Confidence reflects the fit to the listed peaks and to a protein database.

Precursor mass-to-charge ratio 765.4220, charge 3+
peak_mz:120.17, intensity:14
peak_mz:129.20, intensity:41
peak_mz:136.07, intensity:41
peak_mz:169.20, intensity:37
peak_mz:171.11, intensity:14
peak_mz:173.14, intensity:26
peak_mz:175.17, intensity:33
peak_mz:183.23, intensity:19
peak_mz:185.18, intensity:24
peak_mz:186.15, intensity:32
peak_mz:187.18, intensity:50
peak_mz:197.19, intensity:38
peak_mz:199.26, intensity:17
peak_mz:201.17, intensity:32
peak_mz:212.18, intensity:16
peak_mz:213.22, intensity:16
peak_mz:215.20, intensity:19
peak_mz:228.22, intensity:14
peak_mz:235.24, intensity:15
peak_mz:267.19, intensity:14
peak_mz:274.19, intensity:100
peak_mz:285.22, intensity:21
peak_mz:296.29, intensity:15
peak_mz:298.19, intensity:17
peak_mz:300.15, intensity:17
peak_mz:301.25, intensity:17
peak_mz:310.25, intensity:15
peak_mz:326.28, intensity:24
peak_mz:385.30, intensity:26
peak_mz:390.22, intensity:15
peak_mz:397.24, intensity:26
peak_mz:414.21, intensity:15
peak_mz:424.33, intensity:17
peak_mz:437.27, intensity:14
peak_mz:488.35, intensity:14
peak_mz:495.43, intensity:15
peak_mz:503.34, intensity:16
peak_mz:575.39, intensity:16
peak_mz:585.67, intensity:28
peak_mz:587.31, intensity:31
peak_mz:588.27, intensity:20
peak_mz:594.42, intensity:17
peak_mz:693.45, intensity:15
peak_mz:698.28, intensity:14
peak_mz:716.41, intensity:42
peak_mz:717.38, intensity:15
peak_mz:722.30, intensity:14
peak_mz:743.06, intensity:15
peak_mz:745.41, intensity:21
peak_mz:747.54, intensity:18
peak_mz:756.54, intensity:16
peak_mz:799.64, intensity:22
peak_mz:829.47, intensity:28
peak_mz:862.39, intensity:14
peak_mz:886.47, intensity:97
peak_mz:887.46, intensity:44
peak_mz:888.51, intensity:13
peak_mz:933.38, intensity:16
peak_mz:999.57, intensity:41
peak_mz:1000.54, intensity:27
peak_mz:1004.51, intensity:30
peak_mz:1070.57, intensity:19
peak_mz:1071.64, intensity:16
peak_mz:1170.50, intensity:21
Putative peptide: GKVPVINPNSM(ox)AALGIEVVDVR (confidence 99%)
PTMs: oxidation on M11; Molecular formula: C100H172N28O31S; Mass error: -1.0 ppm; Intensity explained: 39%; Bonds covered: 13 of 21; Taxon: Escherichia coli; Precursor neutral mass: 2293.244 Da
Assignments:
peak_mz:120.17, intensity:14, assignment:?
peak_mz:129.20, intensity:41, assignment:?
peak_mz:136.07, intensity:41, assignment:?
peak_mz:169.20, intensity:37, assignment:?
peak_mz:171.11, intensity:14, assignment:?
peak_mz:173.14, intensity:26, assignment:?
peak_mz:175.17, intensity:33, assignment:y1
peak_mz:183.23, intensity:19, assignment:?
peak_mz:185.18, intensity:24, assignment:?
peak_mz:186.15, intensity:32, assignment:b2
peak_mz:187.18, intensity:50, assignment:?
peak_mz:197.19, intensity:38, assignment:?
peak_mz:199.26, intensity:17, assignment:?
peak_mz:201.17, intensity:32, assignment:?
peak_mz:212.18, intensity:16, assignment:?
peak_mz:213.22, intensity:16, assignment:?
peak_mz:215.20, intensity:19, assignment:?
peak_mz:228.22, intensity:14, assignment:?
peak_mz:235.24, intensity:15, assignment:?
peak_mz:267.19, intensity:14, assignment:b3-H2O
peak_mz:274.19, intensity:100, assignment:y2
peak_mz:285.22, intensity:21, assignment:b3
peak_mz:296.29, intensity:15, assignment:?
peak_mz:298.19, intensity:17, assignment:?
peak_mz:300.15, intensity:17, assignment:?
peak_mz:301.25, intensity:17, assignment:?
peak_mz:310.25, intensity:15, assignment:?
peak_mz:326.28, intensity:24, assignment:?
peak_mz:385.30, intensity:26, assignment:?
peak_mz:390.22, intensity:15, assignment:?
peak_mz:397.24, intensity:26, assignment:?
peak_mz:414.21, intensity:15, assignment:?
peak_mz:424.33, intensity:17, assignment:?
peak_mz:437.27, intensity:14, assignment:?
peak_mz:488.35, intensity:14, assignment:y4
peak_mz:495.43, intensity:15, assignment:?
peak_mz:503.34, intensity:16, assignment:?
peak_mz:575.39, intensity:16, assignment:?
peak_mz:585.67, intensity:28, assignment:?
peak_mz:587.31, intensity:31, assignment:y5
peak_mz:588.27, intensity:20, assignment:?
peak_mz:594.42, intensity:17, assignment:b6
peak_mz:693.45, intensity:15, assignment:?
peak_mz:698.28, intensity:14, assignment:?
peak_mz:716.41, intensity:42, assignment:y6
peak_mz:717.38, intensity:15, assignment:y6 iso1
peak_mz:722.30, intensity:14, assignment:?
peak_mz:743.06, intensity:15, assignment:?
peak_mz:745.41, intensity:21, assignment:y14 2+
peak_mz:747.54, intensity:18, assignment:?
peak_mz:756.54, intensity:16, assignment:?
peak_mz:799.64, intensity:22, assignment:?
peak_mz:829.47, intensity:28, assignment:y7
peak_mz:862.39, intensity:14, assignment:?
peak_mz:886.47, intensity:97, assignment:y8
peak_mz:887.46, intensity:44, assignment:y8 iso1
peak_mz:888.51, intensity:13, assignment:?
peak_mz:933.38, intensity:16, assignment:?
peak_mz:999.57, intensity:41, assignment:y9
peak_mz:1000.54, intensity:27, assignment:y9 iso1
peak_mz:1004.51, intensity:30, assignment:?
peak_mz:1070.57, intensity:19, assignment:y10
peak_mz:1071.64, intensity:16, assignment:y10 iso1
peak_mz:1170.50, intensity:21, assignment:?

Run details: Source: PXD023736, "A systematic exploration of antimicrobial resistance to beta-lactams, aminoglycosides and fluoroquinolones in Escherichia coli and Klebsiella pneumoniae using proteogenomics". The sample originates from Escherichia coli. Experimental condition: material: cell pellet; medium: Mueller-Hinton II broth; time: overnight culture. The digestion used trypsin. Spectra were recorded on Orbitrap Fusion Lumos using HCD fragmentation. Fragment m/z values are accurate only to about 0.5.